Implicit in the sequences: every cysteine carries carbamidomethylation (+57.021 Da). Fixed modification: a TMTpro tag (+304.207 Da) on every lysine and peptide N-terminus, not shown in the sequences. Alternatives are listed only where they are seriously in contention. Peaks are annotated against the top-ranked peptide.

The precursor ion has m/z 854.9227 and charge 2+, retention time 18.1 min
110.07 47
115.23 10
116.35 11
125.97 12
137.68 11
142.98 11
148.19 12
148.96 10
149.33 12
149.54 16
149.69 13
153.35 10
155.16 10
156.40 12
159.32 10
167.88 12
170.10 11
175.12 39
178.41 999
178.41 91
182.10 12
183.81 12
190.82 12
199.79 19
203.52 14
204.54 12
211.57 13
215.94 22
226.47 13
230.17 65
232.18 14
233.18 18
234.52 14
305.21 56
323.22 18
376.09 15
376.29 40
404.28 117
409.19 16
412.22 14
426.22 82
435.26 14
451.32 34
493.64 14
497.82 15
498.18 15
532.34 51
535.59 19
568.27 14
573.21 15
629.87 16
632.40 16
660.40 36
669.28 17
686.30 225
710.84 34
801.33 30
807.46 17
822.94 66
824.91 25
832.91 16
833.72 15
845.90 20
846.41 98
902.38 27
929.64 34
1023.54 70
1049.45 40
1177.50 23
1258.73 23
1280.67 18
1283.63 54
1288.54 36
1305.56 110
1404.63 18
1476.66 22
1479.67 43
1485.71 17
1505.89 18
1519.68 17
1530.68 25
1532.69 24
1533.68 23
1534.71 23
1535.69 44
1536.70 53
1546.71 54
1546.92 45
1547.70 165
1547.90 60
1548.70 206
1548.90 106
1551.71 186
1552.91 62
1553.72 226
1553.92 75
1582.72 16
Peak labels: {"immonium H": 110.07, "y1": 175.12, "whole tag": 305.21, "a1": 376.29, "b1": 404.28, "y3-NH3": 409.19, "y3": 426.22, "b2": 532.34, "a3": 632.40, "b3": 660.40, "y5-NH3": 669.28, "y5": 686.30, "b9(2+)": 710.84, "y6": 801.33, "b4": 807.46, "precursor-NH3(2+)": 846.41, "y7": 902.38, "b6": 1023.54, "y8": 1049.45, "y9": 1177.50, "b8": 1283.63, "y10-NH3": 1288.54, "y10": 1305.56}
Putative peptide: VQQFTDMEHNR
Certainty: 0.99
Molecular formula: C66[13C]7H114N20[15N]2O23S
Monoisotopic mass: 1707.8323 Da
Mass error: -0.9 ppm
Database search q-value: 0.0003
Source protein: Fatty acid synthase (FASN, P49327)
Protein positions: 2372-2382
Species: Homo sapiens
Measured neutral mass: 1707.831 Da
Specificity: one end was not made by the enzyme
Order taken from the database: M7-E8

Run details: Biological source: Homo sapiens. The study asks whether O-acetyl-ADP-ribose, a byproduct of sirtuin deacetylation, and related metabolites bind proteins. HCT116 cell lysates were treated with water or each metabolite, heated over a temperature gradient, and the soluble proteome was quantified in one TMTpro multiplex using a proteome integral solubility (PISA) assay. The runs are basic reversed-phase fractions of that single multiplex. Sample conditions: strain: HCT116; material: cell lysate; extract: soluble fraction after 48-58 °C heat gradient; multiplexed treatments: water control, O-acetyl-ADP-ribose, ADP-ribose, nicotinamide, NAD, AMP (1 mM each). Proteins were digested with trypsin. Fragment spectra were generated by HCD and measured on Orbitrap Fusion Lumos.